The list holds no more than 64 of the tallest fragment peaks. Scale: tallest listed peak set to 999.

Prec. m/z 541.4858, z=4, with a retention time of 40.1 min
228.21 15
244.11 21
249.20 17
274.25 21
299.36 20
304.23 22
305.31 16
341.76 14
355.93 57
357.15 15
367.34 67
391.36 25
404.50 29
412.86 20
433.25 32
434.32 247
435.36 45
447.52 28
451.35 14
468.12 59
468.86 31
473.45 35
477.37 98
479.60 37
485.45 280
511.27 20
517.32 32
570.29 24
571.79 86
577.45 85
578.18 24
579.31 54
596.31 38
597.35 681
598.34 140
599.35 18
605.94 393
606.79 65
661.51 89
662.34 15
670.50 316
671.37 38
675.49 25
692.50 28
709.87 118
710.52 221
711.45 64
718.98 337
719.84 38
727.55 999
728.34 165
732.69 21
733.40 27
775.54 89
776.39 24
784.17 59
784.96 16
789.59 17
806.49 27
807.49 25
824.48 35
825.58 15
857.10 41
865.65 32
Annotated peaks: {"304.23": "y2", "433.25": "y3", "434.32": "b1", "435.36": "b1+i", "477.37": "b5^2", "485.45": "y11^3", "570.29": "y4", "577.45": "y13^3", "579.31": "b2-18", "597.35": "b2", "598.34": "b2+i", "605.94": "y9^2", "661.51": "y10-18^2", "670.50": "y10^2", "692.50": "b3-18", "710.52": "b3", "711.45": "b3+i", "727.55": "y11^2", "733.40": "y5", "806.49": "b4-18", "824.48": "b4", "825.58": "b4+i"}
Leading candidate: [+304.2054]-EYINEC[+57.0215]DSDYHEER
Assignment confidence: very high, 99%
Next best: none close
Modifications: an iTRAQ 8-plex tag on the N-terminus and carbamidomethylation on C6; Precursor error: -1.1 ppm; Matched intensity: 68%; Bond coverage: 9 of 13; Measured neutral mass: 2161.914 Da; Order not fixed by the main ion series: C6-D9, E13-R14

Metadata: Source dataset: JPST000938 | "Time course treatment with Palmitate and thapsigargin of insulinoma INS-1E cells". The biological source of the sample is Rattus rattus. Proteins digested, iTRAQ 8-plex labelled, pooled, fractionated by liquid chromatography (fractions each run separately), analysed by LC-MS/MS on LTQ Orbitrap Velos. The sample: material: INS-1E insulinoma cells; strain: INS-1E. Cleavage enzyme: trypsin. MS2 spectra: CID, acquired on LTQ Orbitrap Velos. Expect fragment mass errors of up to 0.5 m/z.